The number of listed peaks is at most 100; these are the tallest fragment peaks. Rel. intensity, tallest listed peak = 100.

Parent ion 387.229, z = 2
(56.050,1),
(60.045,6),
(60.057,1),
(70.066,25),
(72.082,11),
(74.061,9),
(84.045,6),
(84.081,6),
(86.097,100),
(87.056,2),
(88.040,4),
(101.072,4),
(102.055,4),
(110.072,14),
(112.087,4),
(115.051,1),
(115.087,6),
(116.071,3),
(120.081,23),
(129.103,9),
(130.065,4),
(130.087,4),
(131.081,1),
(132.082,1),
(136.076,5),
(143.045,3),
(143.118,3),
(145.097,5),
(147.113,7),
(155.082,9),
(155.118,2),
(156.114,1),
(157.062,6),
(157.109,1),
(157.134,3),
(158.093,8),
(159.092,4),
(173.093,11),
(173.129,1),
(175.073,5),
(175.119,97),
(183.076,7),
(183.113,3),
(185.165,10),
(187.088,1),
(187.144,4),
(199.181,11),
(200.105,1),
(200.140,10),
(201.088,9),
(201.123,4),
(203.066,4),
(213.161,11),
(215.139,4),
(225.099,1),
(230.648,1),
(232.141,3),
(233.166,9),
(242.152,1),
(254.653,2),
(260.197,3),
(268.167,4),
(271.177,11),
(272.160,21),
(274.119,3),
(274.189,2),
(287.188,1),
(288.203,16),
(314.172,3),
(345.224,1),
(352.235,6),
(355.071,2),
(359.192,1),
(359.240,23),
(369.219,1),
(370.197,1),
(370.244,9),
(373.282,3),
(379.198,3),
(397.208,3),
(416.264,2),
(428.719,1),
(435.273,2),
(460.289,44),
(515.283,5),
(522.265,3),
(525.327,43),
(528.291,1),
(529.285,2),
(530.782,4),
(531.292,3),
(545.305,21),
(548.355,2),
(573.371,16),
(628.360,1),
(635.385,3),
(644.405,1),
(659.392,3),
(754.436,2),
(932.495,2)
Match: EALTALR
How sure: very high
Runners-up: none close
PTMs: none | Bond coverage: 6 of 6 | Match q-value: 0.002 | Protein match: Glutamine synthetase (SMACR_07837, A0A8S8ZSJ5) | Location: 850-856 | Precursor neutral mass: 772.443 Da | Peptide ends: one end was not made by the enzyme | Order not shown by the fragments: none
Peak annotations: immonium L/I 86.10, y1 175.12, y4 460.29, y3 359.24, y5 573.37, y2 288.20, a2 173.09, y2-NH3 271.18, b2 201.09, immonium T 74.06, y1-NH3 158.09, b2-H2O 183.08, immonium E-H2O 84.05, a1 102.06, immonium R-NH3 112.09, LT internal 215.14, LT-CO internal 187.14, b3 314.17, b4-H2O 397.21, y5 2+ 287.19, y1-H2O 157.11, y4 2+ 230.65, y6 644.41

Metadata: Organism: Sordaria macrospora. Conditions of this sample: material: mycelium; medium: Sordaria Westergaard's medium with 50 nM biotin and 40 mg/L arginine; time: 4 days growth; treatment: biotin boost 10 µM, 30 min; extract: biotin affinity purification (Strep-Tactin). The enzyme used for digestion was trypsin. MS instrument: Q Exactive HF. Processing: isotope clusters collapsed and converted to charge 1; other peaks left as measured.